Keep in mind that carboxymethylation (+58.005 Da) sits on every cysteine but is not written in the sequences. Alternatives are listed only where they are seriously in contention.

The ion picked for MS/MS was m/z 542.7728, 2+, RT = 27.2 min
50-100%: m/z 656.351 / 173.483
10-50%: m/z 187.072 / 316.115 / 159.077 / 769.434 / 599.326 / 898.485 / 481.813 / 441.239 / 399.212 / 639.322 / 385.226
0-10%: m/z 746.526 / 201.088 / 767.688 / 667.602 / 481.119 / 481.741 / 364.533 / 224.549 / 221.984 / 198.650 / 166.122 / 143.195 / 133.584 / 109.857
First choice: DAEIGSLHSR [99%]
Formula: C44H73N15O17; Monoisotopic mass: 1083.5309 Da; Precursor error: +0.1 ppm; Matched intensity: 62%; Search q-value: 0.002; Protein: MYH6_7 (MEDL_36671, A0A8S3SYT5); Location: 1061-1070; Precursor neutral mass: 1083.531 Da
Fragment assignments: 159.08 -> a2; 187.07 -> b2; 201.09 -> internal AE; 316.12 -> b3; 385.23 -> y7 2+; 399.21 -> y3; 599.33 -> y5; 639.32 -> y6-NH3; 656.35 -> y6; 769.43 -> y7; 898.49 -> y8

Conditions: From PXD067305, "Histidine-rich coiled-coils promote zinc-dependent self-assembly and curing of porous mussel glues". The sample comes from Mytilus edulis. Enzymatic digestion was performed using trypsin. Instrument: Orbitrap Fusion.